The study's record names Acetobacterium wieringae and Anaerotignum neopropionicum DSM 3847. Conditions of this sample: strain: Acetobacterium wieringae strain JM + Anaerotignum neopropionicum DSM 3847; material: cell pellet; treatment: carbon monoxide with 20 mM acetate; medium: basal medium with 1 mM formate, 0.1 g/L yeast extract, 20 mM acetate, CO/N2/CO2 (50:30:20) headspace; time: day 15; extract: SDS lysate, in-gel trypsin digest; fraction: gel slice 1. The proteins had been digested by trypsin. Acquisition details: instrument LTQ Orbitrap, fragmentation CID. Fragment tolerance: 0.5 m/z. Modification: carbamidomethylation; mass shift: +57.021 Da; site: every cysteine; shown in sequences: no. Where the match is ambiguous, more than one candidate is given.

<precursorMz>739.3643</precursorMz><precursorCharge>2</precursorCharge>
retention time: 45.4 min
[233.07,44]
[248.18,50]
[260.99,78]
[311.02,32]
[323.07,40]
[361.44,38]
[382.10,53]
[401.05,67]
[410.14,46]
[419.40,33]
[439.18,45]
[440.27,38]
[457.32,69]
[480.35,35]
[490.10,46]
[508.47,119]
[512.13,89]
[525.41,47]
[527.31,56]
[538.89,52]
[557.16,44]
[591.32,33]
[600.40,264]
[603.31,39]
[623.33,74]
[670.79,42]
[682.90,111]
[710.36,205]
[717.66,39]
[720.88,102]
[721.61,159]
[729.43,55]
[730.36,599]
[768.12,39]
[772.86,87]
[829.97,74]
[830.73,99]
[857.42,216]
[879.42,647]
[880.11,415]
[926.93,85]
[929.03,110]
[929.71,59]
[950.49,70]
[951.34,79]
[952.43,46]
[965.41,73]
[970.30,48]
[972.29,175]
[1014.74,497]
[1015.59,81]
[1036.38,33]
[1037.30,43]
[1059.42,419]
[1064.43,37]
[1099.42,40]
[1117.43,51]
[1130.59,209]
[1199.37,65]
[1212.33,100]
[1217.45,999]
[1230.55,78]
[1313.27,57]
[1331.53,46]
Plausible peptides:
- IFSASDFSDFITK [near certain]
PTMs: none; Error: +0.3 ppm; Matched intensity: 50%; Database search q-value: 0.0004; Cleavage: one end was not made by the enzyme; Order not fixed by the main ion series: none
Interpreted peaks: 233.07 -> a2, 248.18 -> y2, 260.99 -> b2, 401.05 -> b4-H2O, 419.40 -> b4, 508.47 -> y4, 600.40 -> y11-H2O++, 603.31 -> b6-H2O, 623.33 -> y5, 682.90 -> y12++, 710.36 -> y6, 730.36 -> prec-H2O++, 857.42 -> y7, 970.30 -> b9, 972.29 -> y8, 1059.42 -> y9, 1099.42 -> b10-H2O, 1117.43 -> b10, 1130.59 -> y10, 1217.45 -> y11, 1230.55 -> b11, 1331.53 -> b12